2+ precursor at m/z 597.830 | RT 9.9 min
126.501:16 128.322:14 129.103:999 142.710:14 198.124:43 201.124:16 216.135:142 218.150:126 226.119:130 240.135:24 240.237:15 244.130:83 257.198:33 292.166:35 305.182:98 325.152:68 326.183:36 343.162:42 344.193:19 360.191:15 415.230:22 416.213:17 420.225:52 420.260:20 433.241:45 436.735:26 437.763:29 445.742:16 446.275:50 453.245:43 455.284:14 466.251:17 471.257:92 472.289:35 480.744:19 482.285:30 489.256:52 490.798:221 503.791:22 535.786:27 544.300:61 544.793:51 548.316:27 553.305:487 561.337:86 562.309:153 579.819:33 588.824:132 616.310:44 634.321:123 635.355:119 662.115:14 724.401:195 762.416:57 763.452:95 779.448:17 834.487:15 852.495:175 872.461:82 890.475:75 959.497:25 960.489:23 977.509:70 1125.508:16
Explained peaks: 218.15 -> y2, 305.18 -> y3, 433.24 -> y4, 561.34 -> y5, 724.40 -> y6, 852.50 -> y7, 490.80 -> y8++, 548.32 -> y9++, 343.16 -> b3, 471.26 -> b4, 634.32 -> b5, 762.42 -> b6, 890.48 -> b7, 445.74 -> b7++, 977.51 -> b8, 489.26 -> b8++, 553.31 -> b9++, 201.12 -> y2-NH3, 415.23 -> y4-H2O, 416.21 -> y4-NH3, 834.49 -> y7-H2O, 482.29 -> y8-NH3++, 325.15 -> b3-H2O, 453.25 -> b4-H2O, 616.31 -> b5-H2O, 872.46 -> b7-H2O, 436.74 -> b7-H2O++, 959.50 -> b8-H2O, 960.49 -> b8-NH3, 480.74 -> b8-NH3++, 544.79 -> b9-NH3++, 588.82 -> p-H2O++, 198.12 -> internal SK-H2O, 216.14 -> internal SK, 244.13 -> internal DK, 257.20 -> internal KK, 292.17 -> internal KY, 326.18 -> internal KQS-H2O, 344.19 -> internal KQS, 420.23 -> internal YKQ, 420.26 -> internal KKY, 472.29 -> internal KQSK
Candidate peptides:
  [Acetyl]-GDKKYKQSKA (99%)
Modifications: acetylation on the N-terminus | Calculated mass: 1193.6404 Da | Bonds covered: 9 of 9 | Protein: CXXC-type zinc finger protein 1 (LOC113498880, A0A7E5W2I5) | Species: Trichoplusia ni | Stretches of unproven order: none

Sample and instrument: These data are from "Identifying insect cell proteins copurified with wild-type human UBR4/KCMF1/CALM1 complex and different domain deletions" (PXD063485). The sample originates from Trichoplusia ni. Sample details: strain: High Five cells; material: purified recombinant human UBR4/KCMF1/CALM1 complex with copurified insect proteins; extract: HisTrap affinity and size-exclusion purification. The sample was digested using Asp-N. Recorded with HCD fragmentation (instrument: Orbitrap Exploris 480).